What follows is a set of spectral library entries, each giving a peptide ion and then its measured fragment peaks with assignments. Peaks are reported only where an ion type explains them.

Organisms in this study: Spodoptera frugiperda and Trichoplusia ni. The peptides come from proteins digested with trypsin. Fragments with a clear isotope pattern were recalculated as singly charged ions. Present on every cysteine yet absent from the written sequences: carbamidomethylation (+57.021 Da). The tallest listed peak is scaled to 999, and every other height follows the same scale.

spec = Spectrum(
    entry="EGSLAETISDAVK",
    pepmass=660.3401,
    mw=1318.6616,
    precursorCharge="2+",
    peaks=[(129.102, 31, "y1-H2O"), (130.086, 23, "y1-NH3"), (147.113, 63, "y1"), (169.061, 56, "b2-H2O"), (173.129, 74, "int. SL-CO"), (185.129, 23, "int. LA"), (187.072, 65, "b2"), (201.088, 50, "int. AE"), (201.123, 47, "int. SL"), (246.180, 42, "y2"), (256.093, 197, "b3-H2O"), (274.104, 264, "b3"), (302.134, 31, "int. AET"), (317.219, 94, "y3"), (359.193, 65, "a4"), (369.176, 237, "b4-H2O"), (373.170, 23, "int. SDAV"), (387.186, 38, "b4"), (430.230, 33, "a5"), (432.247, 64, "y4"), (440.215, 150, "b5-H2O"), (458.229, 33, "b5"), (519.277, 242, "y5"), (632.364, 183, "y6"), (670.305, 54, "b7-H2O"), (688.314, 34, "b7"), (733.411, 526, "y7"), (844.440, 159, "y8-H2O"), (862.453, 829, "y8"), (915.480, 83, "y9-H2O"), (933.490, 999, "y9"), (1046.573, 166, "y10"), (1133.607, 63, "y11"), (1190.627, 29, "y12")]
)
Conf.: very high, 99%

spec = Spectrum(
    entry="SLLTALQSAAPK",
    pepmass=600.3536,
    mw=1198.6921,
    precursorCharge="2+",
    peaks=[(129.103, 60, "y1-H2O"), (173.129, 687, "a2"), (201.124, 610, "b2"), (227.174, 48, "int. LL"), (244.167, 344, "y2"), (314.208, 55, "b3"), (315.204, 203, "y3"), (397.246, 61, "b4-H2O"), (473.272, 81, "y5"), (486.299, 56, "b5"), (714.415, 294, "y7"), (785.457, 504, "y8"), (886.499, 999, "y9"), (981.573, 66, "y10-H2O"), (999.582, 505, "y10")]
)
Conf.: very high, 99%

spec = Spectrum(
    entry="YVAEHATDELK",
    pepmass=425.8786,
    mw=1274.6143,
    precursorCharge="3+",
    peaks=[(129.103, 219, "y1-H2O"), (130.086, 149, "y1-NH3"), (136.076, 999, "immonium Y"), (143.118, 20, "int. VA-CO"), (147.113, 261, "y1"), (155.082, 22, "int. AT-H2O"), (171.113, 27, "int. VA"), (173.092, 36, "int. AT"), (209.103, 37, "int. HA"), (235.144, 359, "a2"), (260.196, 120, "y2"), (267.110, 31, "int. EH"), (320.135, 32, "int. AEH-H2O"), (338.147, 106, "int. AEH"), (371.230, 27, "y3-H2O"), (462.726, 26, "y8-H2O++"), (471.725, 25, "y8++"), (504.268, 28, "y4"), (556.782, 43, "y10++"), (605.315, 114, "y5"), (676.353, 154, "y6"), (813.414, 308, "y7"), (1013.492, 229, "y9")]
)
Conf.: very high, 99%

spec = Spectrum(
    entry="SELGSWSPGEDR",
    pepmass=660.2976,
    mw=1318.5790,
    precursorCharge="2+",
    peaks=[(159.092, 56, "immonium W"), (175.119, 326, "y1"), (189.087, 198, "a2"), (217.082, 467, "b2"), (290.146, 100, "y2"), (330.168, 50, "b3"), (369.175, 43, "b4-H2O"), (543.254, 31, "y10-H2O++"), (573.264, 564, "y5"), (642.281, 34, "b6-H2O"), (846.372, 537, "y7"), (933.415, 334, "y8"), (972.416, 50, "y9-H2O"), (990.428, 999, "y9"), (1103.516, 328, "y10")]
)
Conf.: very high, 99%

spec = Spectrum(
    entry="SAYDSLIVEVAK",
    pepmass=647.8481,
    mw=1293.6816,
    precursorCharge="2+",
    peaks=[(129.102, 46, "y1-H2O"), (130.086, 37, "y1-NH3"), (131.082, 440, "a2"), (136.076, 999, "immonium Y"), (147.113, 174, "y1"), (159.077, 378, "b2"), (201.123, 95, "y2-NH3"), (207.113, 94, "int. AY-CO"), (218.150, 147, "y2"), (229.118, 59, "int. VE"), (235.108, 28, "int. AY"), (279.097, 260, "int. YD"), (298.140, 33, "int. DSL-H2O"), (316.152, 44, "int. DSL"), (317.218, 146, "y3"), (322.140, 59, "b3"), (342.204, 54, "int. IVE"), (366.130, 143, "int. YDS"), (429.233, 113, "y4-NH3"), (441.270, 46, "int. IVEV"), (446.261, 250, "y4"), (506.189, 33, "b5-H2O"), (528.300, 32, "y5-NH3"), (545.331, 398, "y5"), (638.847, 48, "precursor-H2O++"), (658.416, 594, "y6"), (771.501, 200, "y7"), (858.531, 738, "y8"), (955.546, 41, "y9-H2O"), (973.558, 978, "y9"), (1136.626, 574, "y10")]
)
Conf.: very high, 99%

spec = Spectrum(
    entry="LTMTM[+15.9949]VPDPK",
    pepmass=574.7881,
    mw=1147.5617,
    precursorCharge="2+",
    peaks=[(129.103, 194, "y1-H2O"), (147.113, 217, "y1"), (187.144, 298, "a2"), (197.129, 95, "b2-H2O"), (215.139, 193, "b2"), (226.155, 122, "y2-H2O"), (244.166, 999, "y2"), (348.160, 49, "int. TM[+15.9949]V"), (380.130, 78, "int. MTM[+15.9949]"), (456.247, 324, "y4"), (479.200, 88, "int. MTM[+15.9949]V"), (555.315, 125, "y5"), (675.323, 42, "b6-H2O"), (702.348, 100, "y6"), (803.393, 377, "y7"), (870.439, 174, "y8-CH4SO"), (934.438, 412, "y8"), (1035.478, 217, "y9")]
)
Conf.: very high, 99%